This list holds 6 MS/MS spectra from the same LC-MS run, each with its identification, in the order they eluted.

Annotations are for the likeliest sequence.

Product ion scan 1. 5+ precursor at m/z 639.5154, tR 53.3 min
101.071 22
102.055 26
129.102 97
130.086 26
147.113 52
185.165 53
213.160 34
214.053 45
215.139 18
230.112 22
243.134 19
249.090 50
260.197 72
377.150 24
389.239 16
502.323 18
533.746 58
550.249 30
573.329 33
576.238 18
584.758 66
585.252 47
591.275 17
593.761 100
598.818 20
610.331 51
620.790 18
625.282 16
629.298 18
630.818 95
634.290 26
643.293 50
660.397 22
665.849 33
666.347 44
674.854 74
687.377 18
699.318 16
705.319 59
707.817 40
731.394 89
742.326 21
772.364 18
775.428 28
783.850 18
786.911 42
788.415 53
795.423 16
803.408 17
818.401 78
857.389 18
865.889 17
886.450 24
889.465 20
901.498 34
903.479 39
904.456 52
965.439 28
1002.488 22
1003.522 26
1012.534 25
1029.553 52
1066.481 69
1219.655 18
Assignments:
m/z 147.11: y1 +K
m/z 260.20: y2 +I
m/z 389.24: y3 +E
m/z 502.32: y4 +L
m/z 660.40: y6 +SA
m/z 775.43: y7 +D
m/z 903.48: y8 +Q
m/z 1219.66: y11 +STK
m/z 610.33: y11++
m/z 674.85: y12++ +E
m/z 731.39: y13++ +I
m/z 795.42: y14++ +Q
m/z 889.47: y16++ +ST
m/z 1003.52: y18++ +VE
m/z 550.25: b9++
m/z 593.76: b10++ +S
m/z 643.29: b11++ +V
m/z 707.82: b12++ +E
m/z 865.89: b15++ +STQ
m/z 129.10: y1-H2O
m/z 130.09: y1-NH3
m/z 886.45: y8-NH3
m/z 665.85: y12-H2O++
m/z 786.91: y14-NH3++
m/z 584.76: b10-H2O++
m/z 585.25: b10-NH3++
m/z 634.29: b11-H2O++
m/z 742.33: b13-H2O++
m/z 215.14: internal IE-CO
m/z 230.11: internal TQ
m/z 243.13: internal IE
m/z 101.07: immonium Q
m/z 102.06: immonium E
m/z 666.35: y12-H2O++ 13C
Likeliest peptide: MKEHTTQENSVESTQIESTKQDSALEIK with an M+2 precursor
Est. probability: 0.99
Theoretical neutral mass: 3190.5300 Da | Precursor neutral mass: 3192.541 Da (M+2 peak)

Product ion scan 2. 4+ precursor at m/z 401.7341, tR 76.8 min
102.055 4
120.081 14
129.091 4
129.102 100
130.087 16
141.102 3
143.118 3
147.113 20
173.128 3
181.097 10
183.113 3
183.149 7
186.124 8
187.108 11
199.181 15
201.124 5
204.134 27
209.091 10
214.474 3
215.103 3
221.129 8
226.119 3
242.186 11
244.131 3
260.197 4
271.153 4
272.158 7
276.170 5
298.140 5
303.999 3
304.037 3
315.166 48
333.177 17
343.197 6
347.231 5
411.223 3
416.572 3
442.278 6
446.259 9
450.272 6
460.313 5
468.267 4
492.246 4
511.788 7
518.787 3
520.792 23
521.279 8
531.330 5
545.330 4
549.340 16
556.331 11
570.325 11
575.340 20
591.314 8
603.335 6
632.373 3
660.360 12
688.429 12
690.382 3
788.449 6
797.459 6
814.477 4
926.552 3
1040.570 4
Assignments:
m/z 147.11: y1 +K
m/z 204.13: y2 +G
m/z 333.18: y3 +E
m/z 446.26: y4 +I
m/z 545.33: y5 +V
m/z 660.36: y6 +D
m/z 788.45: y7 +K
m/z 468.27: y8++ +F
m/z 518.79: y9++ +T
m/z 632.37: y11++ +KV
m/z 129.10: y1-H2O
m/z 130.09: y1-NH3
m/z 186.12: y2-H2O
m/z 187.11: y2-NH3
m/z 315.17: y3-H2O
m/z 209.09: b2-H2O
m/z 450.27: b4-H2O
m/z 549.34: b5-H2O
m/z 797.46: b7-H2O
m/z 926.55: b8-NH3
m/z 1040.57: b9-H2O
m/z 520.79: b9-H2O++
m/z 521.28: b9-NH3++
m/z 570.33: b10-H2O++
m/z 102.06: a1
m/z 173.13: internal VT-CO
m/z 183.11: internal VT-H2O
m/z 201.12: internal VT
m/z 215.10: internal DV
m/z 242.19: internal IK
m/z 244.13: internal KD
m/z 276.17: internal FK
m/z 343.20: internal KDV
m/z 492.25: internal TFKD
m/z 120.08: immonium F
Likeliest peptide: EPIKVTFKDVIEGK with an M+1 precursor
Est. probability: 0.99
Theoretical neutral mass: 1601.9029 Da | Precursor neutral mass: 1602.907 Da (M+1 peak)

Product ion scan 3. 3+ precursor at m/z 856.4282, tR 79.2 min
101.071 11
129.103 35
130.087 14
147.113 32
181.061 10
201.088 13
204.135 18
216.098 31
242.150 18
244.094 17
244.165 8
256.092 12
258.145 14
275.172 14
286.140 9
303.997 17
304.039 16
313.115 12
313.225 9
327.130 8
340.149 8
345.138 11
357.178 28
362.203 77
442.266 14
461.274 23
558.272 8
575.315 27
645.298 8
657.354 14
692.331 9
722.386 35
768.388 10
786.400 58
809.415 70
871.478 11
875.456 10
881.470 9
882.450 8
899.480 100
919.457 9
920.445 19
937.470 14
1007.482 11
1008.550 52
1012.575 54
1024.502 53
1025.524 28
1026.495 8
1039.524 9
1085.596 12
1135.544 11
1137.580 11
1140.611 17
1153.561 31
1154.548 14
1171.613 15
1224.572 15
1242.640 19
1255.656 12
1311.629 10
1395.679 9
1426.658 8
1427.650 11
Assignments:
m/z 147.11: y1 +K
m/z 275.17: y2 +Q
m/z 362.20: y3 +S
m/z 461.27: y4 +V
m/z 575.32: y5 +N
m/z 722.39: y6 +F
m/z 809.42: y7 +S
m/z 937.47: y8 +Q
m/z 1024.50: y9 +S
m/z 1153.56: y10 +E
m/z 1224.57: y11 +A
m/z 1311.63: y12 +S
m/z 1426.66: y13 +D
m/z 313.23: b3 +KAL
m/z 442.27: b4 +E
m/z 657.35: b6 +SQ
m/z 786.40: b7 +E
m/z 899.48: b8 +I
m/z 1012.58: b9 +L
m/z 1140.61: b10 +Q
m/z 1255.66: b11 +D
m/z 129.10: y1-H2O
m/z 130.09: y1-NH3
m/z 258.15: y2-NH3
m/z 919.46: y8-H2O
m/z 920.45: y8-NH3
m/z 1007.48: y9-NH3
m/z 1135.54: y10-H2O
m/z 768.39: b7-H2O
m/z 881.47: b8-H2O
m/z 882.45: b8-NH3
m/z 201.09: internal AE
m/z 216.10: internal SQ
m/z 242.15: internal LQ
m/z 244.09: internal QD
m/z 327.13: internal ESQ-H2O
m/z 345.14: internal ESQ
m/z 357.18: internal LQD
m/z 101.07: immonium Q
m/z 1427.65: y13 13C
Likeliest peptide: KALESQEILQDSAESQSFNVSQK with an M+1 precursor
Est. probability: 0.99
Theoretical neutral mass: 2565.2558 Da | Precursor neutral mass: 2566.263 Da (M+1 peak)

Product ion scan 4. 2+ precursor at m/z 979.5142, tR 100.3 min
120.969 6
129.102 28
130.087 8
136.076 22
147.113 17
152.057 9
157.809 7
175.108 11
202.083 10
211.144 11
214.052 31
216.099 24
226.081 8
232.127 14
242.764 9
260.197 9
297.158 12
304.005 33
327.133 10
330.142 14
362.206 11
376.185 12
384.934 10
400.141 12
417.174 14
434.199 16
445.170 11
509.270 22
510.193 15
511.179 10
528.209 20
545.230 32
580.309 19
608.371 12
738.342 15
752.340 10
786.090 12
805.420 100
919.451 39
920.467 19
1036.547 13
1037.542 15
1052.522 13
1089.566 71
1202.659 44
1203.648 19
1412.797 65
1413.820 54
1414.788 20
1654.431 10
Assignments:
m/z 147.11: y1 +K
m/z 362.21: y4 +GSA
m/z 509.27: y5 +F
m/z 580.31: y6 +A
m/z 805.42: y9 +PGA
m/z 919.45: y10 +N
m/z 1089.57: y12 +GI
m/z 1202.66: y13 +I
m/z 1412.80: y15 +PI
m/z 216.10: b2 +TN
m/z 417.17: b4 +SN
m/z 545.23: b5 +Q
m/z 129.10: y1-H2O
m/z 130.09: y1-NH3
m/z 400.14: b4-NH3
m/z 528.21: b5-NH3
m/z 738.34: b7-NH3
m/z 202.08: internal NS
m/z 211.14: internal PI
m/z 297.16: internal PGAA
m/z 330.14: internal SNQ
Likeliest peptide: TNSNQPIIGINPGAAFGSAK with an M+1 precursor
Est. probability: 0.99
Theoretical neutral mass: 1956.0065 Da | Precursor neutral mass: 1957.014 Da (M+1 peak)

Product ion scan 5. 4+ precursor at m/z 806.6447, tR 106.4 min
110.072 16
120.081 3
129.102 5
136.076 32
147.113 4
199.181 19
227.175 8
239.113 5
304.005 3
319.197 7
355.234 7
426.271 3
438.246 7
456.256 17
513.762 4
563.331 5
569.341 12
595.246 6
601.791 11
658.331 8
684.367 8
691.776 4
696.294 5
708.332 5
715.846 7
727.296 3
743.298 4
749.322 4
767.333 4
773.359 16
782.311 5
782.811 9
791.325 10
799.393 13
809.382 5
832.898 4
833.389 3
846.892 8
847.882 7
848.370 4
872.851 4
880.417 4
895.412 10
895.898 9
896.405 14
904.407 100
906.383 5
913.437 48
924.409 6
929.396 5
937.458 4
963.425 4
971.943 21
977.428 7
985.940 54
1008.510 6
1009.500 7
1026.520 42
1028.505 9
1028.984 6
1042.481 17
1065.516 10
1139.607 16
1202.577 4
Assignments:
m/z 147.11: y1 +K
m/z 319.20: y3 +TA
m/z 456.26: y4 +H
m/z 569.34: y5 +I
m/z 684.37: y6 +D
m/z 799.39: y7 +D
m/z 913.44: y8 +N
m/z 1026.52: y9 +I
m/z 513.76: y9++
m/z 1139.61: y10 +I
m/z 227.18: b2 +LI
m/z 355.23: b3 +Q
m/z 426.27: b4 +A
m/z 563.33: b5 +H
m/z 937.46: b8 +NEM
m/z 1065.52: b9 +Q
m/z 1202.58: b10 +H
m/z 601.79: b10++
m/z 658.33: b11++ +I
m/z 715.85: b12++ +D
m/z 773.36: b13++ +D
m/z 846.89: b14++ +F
m/z 904.41: b15++ +D
m/z 985.94: b16++ +Y
m/z 1042.48: b17++ +L
m/z 129.10: y1-H2O
m/z 438.25: y4-H2O
m/z 896.41: y8-NH3
m/z 1008.51: y9-H2O
m/z 1009.50: y9-NH3
m/z 895.90: b15-NH3++
m/z 977.43: b16-NH3++
m/z 199.18: a2
m/z 239.11: internal HT
m/z 110.07: immonium H
m/z 120.08: immonium F
m/z 136.08: immonium Y
Likeliest peptide: LIQAHNEMQHIDDFDYLIINDDIHTAK with an M+1 precursor
Est. probability: 0.99
Theoretical neutral mass: 3221.5452 Da | Precursor neutral mass: 3222.550 Da (M+1 peak)

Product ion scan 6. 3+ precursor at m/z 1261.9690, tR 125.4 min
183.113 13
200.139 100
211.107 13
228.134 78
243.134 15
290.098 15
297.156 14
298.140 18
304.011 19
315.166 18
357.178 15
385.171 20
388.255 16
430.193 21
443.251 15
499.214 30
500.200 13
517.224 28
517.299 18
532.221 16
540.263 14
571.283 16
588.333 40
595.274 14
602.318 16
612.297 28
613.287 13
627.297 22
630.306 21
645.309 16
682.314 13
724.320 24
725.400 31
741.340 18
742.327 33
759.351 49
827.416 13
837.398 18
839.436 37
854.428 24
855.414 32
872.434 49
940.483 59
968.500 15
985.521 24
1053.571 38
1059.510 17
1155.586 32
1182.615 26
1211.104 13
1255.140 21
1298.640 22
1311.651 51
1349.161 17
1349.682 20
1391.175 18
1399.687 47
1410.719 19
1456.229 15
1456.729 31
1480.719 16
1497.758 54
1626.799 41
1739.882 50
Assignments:
m/z 388.26: y3 +QIK
m/z 517.30: y4 +E
m/z 588.33: y5 +A
m/z 725.40: y6 +H
m/z 839.44: y7 +N
m/z 940.48: y8 +T
m/z 1053.57: y9 +L
m/z 1182.62: y10 +E
m/z 1311.65: y11 +E
m/z 1410.72: y12 +V
m/z 1497.76: y13 +S
m/z 1626.80: y14 +E
m/z 1739.88: y15 +L
m/z 1155.59: y20++
m/z 1255.14: y22++ +AQ
m/z 1298.64: y23++ +S
m/z 1349.16: y24++ +T
m/z 1399.69: y25++ +T
m/z 1456.23: y26++ +I
m/z 228.13: b2 +NL
m/z 315.17: b3 +S
m/z 430.19: b4 +D
m/z 517.22: b5 +S
m/z 630.31: b6 +I
m/z 759.35: b7 +E
m/z 872.43: b8 +L
m/z 985.52: b9 +I
m/z 1480.72: y13-NH3
m/z 1211.10: y21-NH3++
m/z 1391.18: y25-NH3++
m/z 211.11: b2-NH3
m/z 297.16: b3-H2O
m/z 298.14: b3-NH3
m/z 499.21: b5-H2O
m/z 500.20: b5-NH3
m/z 612.30: b6-H2O
m/z 613.29: b6-NH3
m/z 741.34: b7-H2O
m/z 742.33: b7-NH3
m/z 854.43: b8-H2O
m/z 855.41: b8-NH3
m/z 968.50: b9-NH3
m/z 1456.73: b14-NH3
m/z 200.14: a2
m/z 602.32: a6
m/z 243.13: internal IE
m/z 290.10: internal SDS
m/z 443.25: internal SIEL
Likeliest peptide: NLSDSIELITTSAQSQQNILESVEELTNHAEQIK with an M+1 precursor
Est. probability: 0.99
Theoretical neutral mass: 3781.8858 Da | Precursor neutral mass: 3782.885 Da (M+1 peak)

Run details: Sample: Helicobacter cinaedi CCUG 18818 = ATCC BAA-847. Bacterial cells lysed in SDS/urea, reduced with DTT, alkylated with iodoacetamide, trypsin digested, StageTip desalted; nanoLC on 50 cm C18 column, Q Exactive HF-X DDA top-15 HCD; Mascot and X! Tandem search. The sample: strain: ATCC BAA-847. Enzymatic digestion was performed using trypsin.